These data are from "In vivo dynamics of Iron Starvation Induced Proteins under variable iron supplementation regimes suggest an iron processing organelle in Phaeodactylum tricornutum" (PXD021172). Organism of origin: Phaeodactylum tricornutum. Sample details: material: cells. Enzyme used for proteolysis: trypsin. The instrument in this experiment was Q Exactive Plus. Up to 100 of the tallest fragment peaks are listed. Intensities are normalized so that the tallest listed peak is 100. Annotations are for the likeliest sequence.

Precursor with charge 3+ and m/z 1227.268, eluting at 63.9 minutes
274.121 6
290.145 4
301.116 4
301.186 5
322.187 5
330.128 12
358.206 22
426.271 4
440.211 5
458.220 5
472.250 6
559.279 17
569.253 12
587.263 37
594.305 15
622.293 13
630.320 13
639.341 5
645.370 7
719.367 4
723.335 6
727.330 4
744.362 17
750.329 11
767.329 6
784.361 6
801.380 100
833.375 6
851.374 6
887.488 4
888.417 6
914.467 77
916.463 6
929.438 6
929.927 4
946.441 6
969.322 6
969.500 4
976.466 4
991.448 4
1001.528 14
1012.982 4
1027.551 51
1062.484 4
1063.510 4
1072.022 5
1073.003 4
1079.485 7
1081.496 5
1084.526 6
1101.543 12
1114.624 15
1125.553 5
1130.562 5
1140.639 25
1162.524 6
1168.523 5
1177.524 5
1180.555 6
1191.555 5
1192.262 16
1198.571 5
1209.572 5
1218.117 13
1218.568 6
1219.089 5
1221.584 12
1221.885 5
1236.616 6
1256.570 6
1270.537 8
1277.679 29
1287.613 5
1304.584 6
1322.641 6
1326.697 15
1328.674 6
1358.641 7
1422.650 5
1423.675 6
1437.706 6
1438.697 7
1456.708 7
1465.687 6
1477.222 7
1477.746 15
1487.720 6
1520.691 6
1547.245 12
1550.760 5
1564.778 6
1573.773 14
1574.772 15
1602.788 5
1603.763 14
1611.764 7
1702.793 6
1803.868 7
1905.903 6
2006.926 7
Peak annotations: {"y2": 290.145, "y5": 645.370, "y7": 887.488, "y8": 1001.528, "y9": 1114.624, "y10": 1277.679, "y10²⁺": 639.341, "y17²⁺": 1012.982, "y27²⁺": 1477.222, "b2": 274.121, "b6": 727.330, "b10": 1081.496, "y17-H2O": 2006.926, "y22-NH3²⁺": 1218.117, "b10-H2O": 1063.510, "prec-NH3³⁺": 1221.584}
Rank 1: C(+57.02)LPPAM(+57.02)PGVTFLSGGISEEDSSIYLNEINKIDR
Chance of being right: 30%
Could also be: another sequence or form (prob. 70%)
Measured neutral mass: 3678.782 Da